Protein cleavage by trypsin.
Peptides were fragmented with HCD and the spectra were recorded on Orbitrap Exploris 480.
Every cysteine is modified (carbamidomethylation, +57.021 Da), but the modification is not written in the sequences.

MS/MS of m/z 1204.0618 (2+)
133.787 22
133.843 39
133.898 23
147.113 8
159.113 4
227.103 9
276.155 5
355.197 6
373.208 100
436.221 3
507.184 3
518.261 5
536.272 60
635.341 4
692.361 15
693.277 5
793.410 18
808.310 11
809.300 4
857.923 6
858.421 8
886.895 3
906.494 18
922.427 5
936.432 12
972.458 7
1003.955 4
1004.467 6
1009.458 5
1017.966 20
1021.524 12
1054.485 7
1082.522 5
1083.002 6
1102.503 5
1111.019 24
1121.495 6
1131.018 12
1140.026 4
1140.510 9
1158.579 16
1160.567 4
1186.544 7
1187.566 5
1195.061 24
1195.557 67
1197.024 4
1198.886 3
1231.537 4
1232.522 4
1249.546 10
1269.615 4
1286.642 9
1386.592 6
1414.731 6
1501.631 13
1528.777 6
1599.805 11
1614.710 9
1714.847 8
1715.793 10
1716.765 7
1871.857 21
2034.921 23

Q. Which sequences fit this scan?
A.
1) SVGGYNDDANKQHDITGVYPEK, secure, 99%

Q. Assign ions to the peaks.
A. 147.113: y1 | 159.113: a2 | 227.103: internal-PE | 276.155: y2 | 355.197: y3-H2O | 373.208: y3 | 518.261: y4-H2O | 536.272: y4 | 635.341: y5 | 692.361: y6 | 693.277: b7 | 793.410: y7 | 808.310: b8 | 857.923: y15++ | 858.421: y15++ isotope | 886.895: b17++ | 906.494: y8 | 936.432: b18++ | 972.458: y17++ | 1009.458: b19-NH3++ | 1017.966: b19++ | 1021.524: y9 | 1102.503: y20-NH3++ | 1111.019: y20++ | 1121.495: b11 | 1131.018: b21++ | 1158.579: y10 | 1195.061: parent-H2O++ | 1195.557: parent-NH3++ | 1231.537: b12-H2O | 1232.522: b12-NH3 | 1249.546: b12 | 1269.615: y11-NH3 | 1286.642: y11 | 1386.592: b13 | 1414.731: y12 | 1501.631: b14 | 1528.777: y13 | 1599.805: y14 | 1614.710: b15 | 1714.847: y15 | 1871.857: b18 | 2034.921: b19

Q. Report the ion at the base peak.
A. m/z 373.208, ion y3, the last 3 residues (PEK), charge 1+.